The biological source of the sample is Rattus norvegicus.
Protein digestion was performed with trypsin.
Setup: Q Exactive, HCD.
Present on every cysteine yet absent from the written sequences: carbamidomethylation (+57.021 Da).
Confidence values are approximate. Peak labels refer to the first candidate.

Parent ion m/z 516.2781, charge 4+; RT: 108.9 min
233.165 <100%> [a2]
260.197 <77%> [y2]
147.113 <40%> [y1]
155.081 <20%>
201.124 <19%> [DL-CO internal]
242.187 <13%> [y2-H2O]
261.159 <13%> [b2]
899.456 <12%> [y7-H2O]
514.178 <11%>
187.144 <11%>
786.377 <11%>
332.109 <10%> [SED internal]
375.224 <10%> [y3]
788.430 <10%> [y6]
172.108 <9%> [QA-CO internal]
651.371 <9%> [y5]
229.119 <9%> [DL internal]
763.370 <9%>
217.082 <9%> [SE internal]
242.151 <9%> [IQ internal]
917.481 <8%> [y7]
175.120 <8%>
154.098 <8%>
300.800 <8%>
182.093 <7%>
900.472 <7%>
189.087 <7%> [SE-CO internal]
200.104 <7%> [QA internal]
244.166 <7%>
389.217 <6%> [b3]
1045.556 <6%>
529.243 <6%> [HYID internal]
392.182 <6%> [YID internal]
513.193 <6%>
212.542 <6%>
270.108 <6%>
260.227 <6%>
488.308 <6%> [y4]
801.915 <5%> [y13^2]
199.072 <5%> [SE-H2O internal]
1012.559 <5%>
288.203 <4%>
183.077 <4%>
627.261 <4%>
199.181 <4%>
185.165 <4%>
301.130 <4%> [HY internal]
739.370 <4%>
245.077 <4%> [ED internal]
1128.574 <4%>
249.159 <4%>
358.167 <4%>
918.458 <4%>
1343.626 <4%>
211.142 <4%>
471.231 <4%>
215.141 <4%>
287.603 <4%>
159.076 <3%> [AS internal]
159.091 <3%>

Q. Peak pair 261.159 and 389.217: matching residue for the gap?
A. The difference is 128.058, which corresponds to glutamine (Q), residue mass 128.059.

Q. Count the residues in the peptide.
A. Residues: 17.

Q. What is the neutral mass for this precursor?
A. 2061.083 Da, obtained as 4 × (m/z − 1.00728).

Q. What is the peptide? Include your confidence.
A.
1) FIQASEDLLKEHYIDLK (prob. 99%)

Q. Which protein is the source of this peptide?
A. Nucleoside diphosphate kinase A (Nme1, Q05982), residues 40 to 56.